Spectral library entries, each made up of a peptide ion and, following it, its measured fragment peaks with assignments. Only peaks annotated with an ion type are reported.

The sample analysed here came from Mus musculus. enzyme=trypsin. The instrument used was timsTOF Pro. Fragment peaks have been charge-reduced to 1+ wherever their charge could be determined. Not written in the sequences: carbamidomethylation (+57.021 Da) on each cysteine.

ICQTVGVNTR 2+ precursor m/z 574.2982
274.123 | 2 (b2)
289.094 | 8 (internal-CQ)
373.185 | 5 (y3-NH3)
390.146 | 5 (internal-CQT)
390.209 | 4 (y3)
402.179 | 7 (b3)
489.278 | 5 (y4)
517.753 | 9 (y9^2+)
546.299 | 54 (y5)
584.282 | 5 (b5-H2O)
645.367 | 46 (y6)
746.415 | 67 (y7)
856.455 | 2 (y8-H2O)
857.450 | 8 (y8-NH3)
874.472 | 100 (y8)
1017.479 | 8 (y9-NH3)
1034.508 | 15 (y9)
Probability: 99%